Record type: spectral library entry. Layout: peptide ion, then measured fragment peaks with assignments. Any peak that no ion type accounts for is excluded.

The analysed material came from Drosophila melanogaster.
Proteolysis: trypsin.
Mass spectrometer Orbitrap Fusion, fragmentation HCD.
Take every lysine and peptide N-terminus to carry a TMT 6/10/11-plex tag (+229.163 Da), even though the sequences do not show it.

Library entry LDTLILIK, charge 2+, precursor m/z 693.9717
230.170, 100 [whole tag]
312.155, 3 [int(DTL-H2O)]
315.259, 24 [a1+]
328.223, 3 [int(TLI)]
330.166, 5 [int(DTL)]
343.254, 37 [b1+]
376.275, 62 [y1+]
443.249, 5 [int(DTLI)]
458.281, 54 [b2+]
489.359, 33 [y2+]
531.334, 6 [a3+]
541.319, 2 [b3-H2O+]
559.329, 31 [b3+]
602.444, 44 [y3+]
644.418, 15 [a4+]
654.402, 4 [b4-H2O+]
672.413, 58 [b4+]
684.965, 8 [prec-H2O++]
715.528, 26 [y4+]
757.502, 8 [a5+]
785.497, 57 [b5+]
828.612, 11 [y5+]
870.586, 3 [a6+]
898.581, 46 [b6+]
929.660, 22 [y6+]
1011.665, 19 [b7+]
1044.686, 18 [y7+]
Assignment confidence: 0.99

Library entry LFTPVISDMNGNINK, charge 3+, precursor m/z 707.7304
169.134, 3 [int(PV-CO)]
172.072, 4 [int(NG)]
183.113, 2 [int(IS-H2O)]
197.129, 3 [int(PV)]
201.123, 2 [int(IS)]
203.066, 2 [int(SD)]
219.080, 3 [int(DM-CO)]
230.170, 36 [whole tag]
246.091, 3 [int(MN)]
247.075, 1 [int(DM)]
286.115, 3 [int(NGN)]
298.140, 5 [int(ISD-H2O)]
303.112, 2 [int(MNG)]
315.259, 5 [a1+]
316.150, 4 [int(ISD)]
343.254, 14 [b1+]
376.276, 28 [y1+]
418.139, 1 [int(DMNG)]
448.150, 1 [int(SDMN)]
462.328, 3 [a2+]
472.308, 3 [b2-H2O+]
473.292, 9 [y2-NH3+]
490.319, 96 [b2+]
512.271, 2 [int(PVISD)]
563.376, 6 [a3+]
573.360, 17 [b3-H2O+]
585.392, 1 [y3-H2O+]
591.371, 75 [b3+]
603.403, 26 [y3+]
670.413, 4 [b4-H2O+]
688.425, 2 [b4+]
700.419, 3 [y4-NH3+]
717.446, 10 [y4+]
757.441, 5 [y5-NH3+]
759.497, 20 [a5+]
774.468, 19 [y5+]
787.492, 100 [b5+]
871.484, 8 [y6-NH3+]
872.581, 5 [a6+]
888.511, 12 [y6+]
900.576, 20 [b6+]
969.598, 2 [b7-H2O+]
987.608, 5 [b7+]
1002.524, 3 [y7-NH3+]
1019.552, 3 [y7+]
1084.625, 2 [b8-H2O+]
1102.635, 23 [b8+]
1117.552, 2 [y8-NH3+]
1134.578, 2 [y8+]
1204.583, 4 [y9-NH3+]
1221.611, 3 [y9+]
1233.676, 2 [b9+]
Assignment confidence: 0.99